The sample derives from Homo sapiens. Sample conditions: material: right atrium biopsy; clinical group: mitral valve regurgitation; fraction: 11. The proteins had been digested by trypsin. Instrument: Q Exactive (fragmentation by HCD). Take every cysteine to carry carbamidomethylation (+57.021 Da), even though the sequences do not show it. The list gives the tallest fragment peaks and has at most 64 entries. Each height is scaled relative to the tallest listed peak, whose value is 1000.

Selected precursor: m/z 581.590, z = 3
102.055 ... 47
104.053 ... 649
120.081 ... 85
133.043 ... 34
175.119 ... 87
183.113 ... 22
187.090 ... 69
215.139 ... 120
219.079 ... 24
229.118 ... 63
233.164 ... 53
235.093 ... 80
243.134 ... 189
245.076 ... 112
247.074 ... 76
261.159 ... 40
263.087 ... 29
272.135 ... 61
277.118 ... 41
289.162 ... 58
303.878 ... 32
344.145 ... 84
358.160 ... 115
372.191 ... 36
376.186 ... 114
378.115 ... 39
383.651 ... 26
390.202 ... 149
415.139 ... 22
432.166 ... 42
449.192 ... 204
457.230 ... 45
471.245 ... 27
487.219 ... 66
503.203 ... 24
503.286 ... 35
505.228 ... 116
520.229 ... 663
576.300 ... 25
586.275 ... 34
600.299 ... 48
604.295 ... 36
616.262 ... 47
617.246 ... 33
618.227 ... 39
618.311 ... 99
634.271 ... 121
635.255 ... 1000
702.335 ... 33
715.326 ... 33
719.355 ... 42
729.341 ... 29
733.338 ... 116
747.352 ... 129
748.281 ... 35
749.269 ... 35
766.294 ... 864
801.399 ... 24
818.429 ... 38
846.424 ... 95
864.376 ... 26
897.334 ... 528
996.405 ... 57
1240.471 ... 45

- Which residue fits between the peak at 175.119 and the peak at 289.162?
  The spacing of 114.043 matches asparagine (N), whose residue mass is 114.043.

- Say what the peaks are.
  175.119 y(1) +R, 289.162 y(2) +N, 449.192 y(3) +C, 520.229 y(4) +A, 635.255 y(5) +D, 766.294 y(6) +M, 383.651 y(6)^2, 897.334 y(7) +M, 996.405 y(8) +V, 1240.471 y(10) +DE, 243.134 b(2) +IE, 390.202 b(3) +F, 503.286 b(4) +L, 618.311 b(5) +D, 747.352 b(6) +E, 846.424 b(7) +V, 272.135 y(2)-NH3, 432.166 y(3)-NH3, 503.203 y(4)-NH3, 617.246 y(5)-H2O, 618.227 y(5)-NH3, 748.281 y(6)-H2O, 749.269 y(6)-NH3, 372.191 b(3)-H2O, 600.299 b(5)-H2O, 729.341 b(6)-H2O, 215.139 a(2), 719.355 a(6), 818.429 a(7), 219.079 internal-MD-CO, 229.118 internal-LD, 233.164 internal-FL-CO, 235.093 internal-MM-CO, 245.076 internal-DE, 247.074 internal-MD, 261.159 internal-FL, 263.087 internal-MM, 277.118 internal-EF, 344.145 internal-DEV, 358.160 internal-LDE, 376.186 internal-FLD, 378.115 internal-MMD, 457.230 internal-LDEV, 505.228 internal-EFLD, 102.055 immonium E, 104.053 immonium M, 120.081 immonium F, 133.043 immonium C(cam)

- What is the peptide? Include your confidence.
  IEFLDEVMMDACNR
Confidence: almost certain

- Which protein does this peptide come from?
  Probable D-lactate dehydrogenase, mitochondrial (LDHD, Q86WU2), residues 299 to 312.

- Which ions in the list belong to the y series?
  y1, y2, y3, y4, y5, y6, y7, y8 and y10.

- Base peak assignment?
  That's y(5) at m/z 635.255, in other words the last 5 residues (DACNR), charge 1+.